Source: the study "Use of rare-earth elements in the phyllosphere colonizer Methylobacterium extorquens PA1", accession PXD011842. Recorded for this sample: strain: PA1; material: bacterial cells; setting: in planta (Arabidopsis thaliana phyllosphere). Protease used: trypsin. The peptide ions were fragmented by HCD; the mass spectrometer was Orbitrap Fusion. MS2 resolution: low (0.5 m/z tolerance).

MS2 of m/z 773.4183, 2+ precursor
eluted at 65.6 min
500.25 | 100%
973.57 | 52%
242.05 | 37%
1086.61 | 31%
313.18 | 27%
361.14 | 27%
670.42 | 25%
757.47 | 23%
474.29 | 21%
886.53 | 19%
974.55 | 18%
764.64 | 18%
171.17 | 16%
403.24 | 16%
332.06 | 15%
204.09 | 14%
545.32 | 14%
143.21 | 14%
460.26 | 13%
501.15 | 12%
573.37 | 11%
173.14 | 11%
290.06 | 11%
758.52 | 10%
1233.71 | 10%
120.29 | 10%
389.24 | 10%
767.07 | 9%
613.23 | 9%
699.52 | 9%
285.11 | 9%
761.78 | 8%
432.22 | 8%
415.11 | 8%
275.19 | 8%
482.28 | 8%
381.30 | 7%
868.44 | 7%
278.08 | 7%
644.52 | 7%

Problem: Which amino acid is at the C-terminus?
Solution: K, lysine.

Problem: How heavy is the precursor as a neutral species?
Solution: The expression (m/z − 1.00728) × 2 evaluates to 1544.822 Da.

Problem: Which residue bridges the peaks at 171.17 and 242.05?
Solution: The gap amounts to 70.88; the matching residue is alanine (A) at residue mass 71.04.

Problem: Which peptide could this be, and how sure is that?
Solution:
#1 AVAAFLSESGLPAGAGK, 99%

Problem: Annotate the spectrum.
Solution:
ion	m/z
y6	500.25
y11	973.57
b3	242.05
y12	1086.61
b4	313.18
y8	670.42
y9	757.47
y10	886.53
y11 isotope	974.55
parent-H2O^2+	764.64
b2	171.17
y5	403.24
y2	204.09
a6	545.32
a2	143.21
b5	460.26
y6 isotope	501.15
b6	573.37
y9 isotope	758.52
y13	1233.71
immonium F	120.29
a5	432.22
y3	275.19
y6-H2O	482.28
y10-H2O	868.44

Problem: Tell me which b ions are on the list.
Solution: b2, b3, b4, b5 and b6.

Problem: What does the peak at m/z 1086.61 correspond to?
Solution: Ion y12 is the peak at m/z 1086.61: the last 12 residues (LSESGLPAGAGK), charge 1+.

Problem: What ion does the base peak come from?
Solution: The identity of the m/z 500.25 peak is y6: the last 6 residues (PAGAGK), charge 1+.